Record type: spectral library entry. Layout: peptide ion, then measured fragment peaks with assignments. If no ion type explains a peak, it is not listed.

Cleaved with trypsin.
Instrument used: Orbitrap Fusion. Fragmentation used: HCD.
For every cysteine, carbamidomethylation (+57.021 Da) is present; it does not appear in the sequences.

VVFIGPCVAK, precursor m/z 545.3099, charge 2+
120.08	100	Imm-F
129.10	24	y(1)-H2O
130.09	11	y(1)-NH3
147.11	22	y(1)
171.15	24	a(2)
199.14	13	b(2)
200.14	10	y(2)-H2O
201.12	19	y(2)-NH3
218.15	7	y(2)
446.24	13	y(8)++
631.32	21	y(6)
744.41	8	y(7)
891.47	22	y(8)
Chance of being right: 98%

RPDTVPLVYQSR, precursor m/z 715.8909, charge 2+
136.08	88	Imm-Y
157.11	25	y(1)-H2O
175.12	69	y(1)
254.16	26	b(2)
369.19	58	b(3)
706.88	48	parent-H2O++
707.38	100	parent-NH3++
862.48	30	y(7)
878.51	20	b(8)
1062.59	63	y(9)
1274.67	35	y(11)
Chance of being right: 99%

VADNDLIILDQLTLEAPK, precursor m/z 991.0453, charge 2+
171.11	5	b(2)
215.14	17	int(LT)
227.17	5	int(LI)
230.08	10	int(DN)
243.13	13	int(LE)
244.17	32	y(2)
286.14	7	b(3)
315.20	25	y(3)
343.16	16	int(NDL)
345.10	18	int(DND)
357.18	6	int(LDQ)
416.14	17	int(ADND)
444.24	15	y(4)
456.24	8	int(NDLI)
458.19	12	int(DNDL)
497.20	6	b(5)-H2O
498.18	8	b(5)-NH3
515.21	22	b(5)
557.33	11	y(5)
600.30	5	a(6)
610.28	5	b(6)-H2O
611.27	11	b(6)-NH3
628.29	17	b(6)
658.38	18	y(6)
724.35	10	b(7)-NH3
741.37	9	b(7)
771.46	7	y(7)
899.52	15	y(8)
1014.54	39	y(9)
1127.63	63	y(10)
1240.71	100	y(11)
1353.79	44	y(12)
1466.88	13	y(13)
Chance of being right: 99%